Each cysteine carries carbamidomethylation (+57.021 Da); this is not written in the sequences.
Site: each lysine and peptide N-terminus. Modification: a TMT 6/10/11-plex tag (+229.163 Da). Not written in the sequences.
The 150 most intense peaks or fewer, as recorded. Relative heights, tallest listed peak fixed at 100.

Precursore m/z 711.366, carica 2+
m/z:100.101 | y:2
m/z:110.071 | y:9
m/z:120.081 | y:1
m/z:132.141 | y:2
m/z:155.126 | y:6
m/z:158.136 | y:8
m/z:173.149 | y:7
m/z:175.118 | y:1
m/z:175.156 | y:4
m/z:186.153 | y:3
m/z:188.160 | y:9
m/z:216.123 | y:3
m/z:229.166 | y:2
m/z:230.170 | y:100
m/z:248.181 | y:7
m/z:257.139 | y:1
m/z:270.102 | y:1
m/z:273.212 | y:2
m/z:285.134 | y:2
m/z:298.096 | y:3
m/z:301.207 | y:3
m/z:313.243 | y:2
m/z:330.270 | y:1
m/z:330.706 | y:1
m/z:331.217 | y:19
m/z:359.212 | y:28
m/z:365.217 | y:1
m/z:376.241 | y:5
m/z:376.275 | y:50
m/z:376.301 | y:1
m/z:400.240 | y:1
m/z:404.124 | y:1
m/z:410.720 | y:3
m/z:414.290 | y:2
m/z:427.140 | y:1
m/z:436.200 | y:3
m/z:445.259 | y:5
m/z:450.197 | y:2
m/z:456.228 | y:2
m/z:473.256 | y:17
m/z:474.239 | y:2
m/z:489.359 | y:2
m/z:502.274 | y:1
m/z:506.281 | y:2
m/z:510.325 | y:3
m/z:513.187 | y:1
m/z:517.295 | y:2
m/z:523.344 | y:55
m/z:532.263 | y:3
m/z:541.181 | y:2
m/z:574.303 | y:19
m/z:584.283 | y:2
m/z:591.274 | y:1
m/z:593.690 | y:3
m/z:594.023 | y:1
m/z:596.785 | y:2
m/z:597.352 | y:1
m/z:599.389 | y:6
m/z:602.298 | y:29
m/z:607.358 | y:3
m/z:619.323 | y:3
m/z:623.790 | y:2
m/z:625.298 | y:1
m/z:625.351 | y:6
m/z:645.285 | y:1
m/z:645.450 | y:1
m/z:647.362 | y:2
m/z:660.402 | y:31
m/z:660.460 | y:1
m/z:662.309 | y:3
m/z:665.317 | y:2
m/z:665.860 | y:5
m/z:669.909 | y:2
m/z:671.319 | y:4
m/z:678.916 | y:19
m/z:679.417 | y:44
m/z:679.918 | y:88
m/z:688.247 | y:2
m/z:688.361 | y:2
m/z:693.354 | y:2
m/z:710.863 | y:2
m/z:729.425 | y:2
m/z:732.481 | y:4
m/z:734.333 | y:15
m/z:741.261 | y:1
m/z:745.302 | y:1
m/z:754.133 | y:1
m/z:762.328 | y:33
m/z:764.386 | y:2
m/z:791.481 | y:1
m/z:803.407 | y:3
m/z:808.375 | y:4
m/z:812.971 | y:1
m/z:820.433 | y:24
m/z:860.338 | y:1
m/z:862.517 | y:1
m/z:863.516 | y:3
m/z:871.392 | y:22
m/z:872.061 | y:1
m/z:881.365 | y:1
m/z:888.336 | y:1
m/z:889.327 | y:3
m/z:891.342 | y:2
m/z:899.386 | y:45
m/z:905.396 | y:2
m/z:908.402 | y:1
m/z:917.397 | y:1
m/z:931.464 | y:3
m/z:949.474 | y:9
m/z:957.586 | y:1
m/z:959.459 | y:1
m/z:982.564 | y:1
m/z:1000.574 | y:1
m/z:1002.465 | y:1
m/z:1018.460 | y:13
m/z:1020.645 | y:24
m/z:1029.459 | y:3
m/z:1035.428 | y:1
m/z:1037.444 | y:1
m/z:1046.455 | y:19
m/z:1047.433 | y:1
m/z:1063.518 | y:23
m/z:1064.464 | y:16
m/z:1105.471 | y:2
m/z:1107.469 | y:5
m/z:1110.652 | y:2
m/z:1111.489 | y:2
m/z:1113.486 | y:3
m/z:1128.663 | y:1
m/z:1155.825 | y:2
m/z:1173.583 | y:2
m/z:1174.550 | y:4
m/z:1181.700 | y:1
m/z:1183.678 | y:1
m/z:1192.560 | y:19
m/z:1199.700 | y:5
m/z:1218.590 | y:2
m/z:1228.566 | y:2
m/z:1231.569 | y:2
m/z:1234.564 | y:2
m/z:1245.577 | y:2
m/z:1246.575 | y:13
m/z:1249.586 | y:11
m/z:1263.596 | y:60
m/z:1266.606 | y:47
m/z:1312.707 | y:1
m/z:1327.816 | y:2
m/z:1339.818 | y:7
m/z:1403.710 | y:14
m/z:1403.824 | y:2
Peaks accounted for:
110.071 immonium H
120.081 immonium F
230.170 whole tag
331.217 a1
359.212 b1
376.275 y1
404.124 NEC internal
410.720 y4^2
427.140 ECH internal
445.259 a2
450.197 b5^2
456.228 b2-NH3
473.256 b2
523.344 y2
532.263 y6^2
541.181 NECH internal
574.303 a3
584.283 b3-H2O
602.298 b3
660.402 y3
734.333 a4
745.302 b4-NH3
762.328 b4
803.407 y4-NH3
820.433 y4
871.392 a5
899.386 b5
931.464 y5-H2O
949.474 y5
1018.460 a6
1046.455 b6
1063.518 y6
Interpretation: ENECHFK (99%)
Molecular formula: C56[13C]8H98N14[15N]2O18S
Monoisotopic mass: 1420.7175 Da
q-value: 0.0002
Observed mass: 1420.717 Da

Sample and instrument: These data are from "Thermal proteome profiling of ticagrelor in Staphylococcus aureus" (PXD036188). The sample derives from Staphylococcus aureus. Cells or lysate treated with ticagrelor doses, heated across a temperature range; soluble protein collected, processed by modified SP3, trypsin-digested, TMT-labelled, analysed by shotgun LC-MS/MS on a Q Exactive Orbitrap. Experimental condition: tmt mix: ticagrelor doses and temperatures (2D thermal proteome profiling). The proteins were cleaved with trypsin. The spectra were recorded on Q Exactive.